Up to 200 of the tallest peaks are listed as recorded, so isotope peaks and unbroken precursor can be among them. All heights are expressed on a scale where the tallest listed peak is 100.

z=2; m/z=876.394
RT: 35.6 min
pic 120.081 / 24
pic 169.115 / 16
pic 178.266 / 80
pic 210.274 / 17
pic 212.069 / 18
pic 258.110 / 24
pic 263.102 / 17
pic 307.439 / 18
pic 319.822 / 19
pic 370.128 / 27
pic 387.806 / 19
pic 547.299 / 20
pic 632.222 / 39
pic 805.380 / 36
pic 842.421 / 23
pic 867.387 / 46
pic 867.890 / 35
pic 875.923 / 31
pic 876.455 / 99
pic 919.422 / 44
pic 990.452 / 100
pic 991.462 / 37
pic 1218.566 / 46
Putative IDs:
1. QEEFDIANNGSSQANK - 0.90
Modified residues: none
Chemical formula: C71H110N22O30
Calculated monoisotopic mass: 1750.7758 Da
Matched intensity: 57%
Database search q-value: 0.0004
Measured neutral mass: 1750.773 Da
Interpreted peaks: 805.380 (y8); 919.422 (y9); 990.452 (y10); 1218.566 (y12); 258.110 (b2); 370.128 (b3-NH3); 632.222 (b5-NH3); 867.387 (precursor-H2O²⁺); 263.102 (int FD); 120.081 (Imm-F); 867.890 (precursor-H2O²⁺ isotope); 991.462 (y10 isotope)

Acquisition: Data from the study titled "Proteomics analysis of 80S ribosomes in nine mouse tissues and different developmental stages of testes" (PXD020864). Taxonomy: Mus musculus. Conditions of this sample: material: testis; time: 4 weeks postnatal; extract: 80S ribosome (monosome) proteins. Peptides were produced with trypsin as the protease. Instrument and fragmentation method: Orbitrap Fusion Lumos, HCD.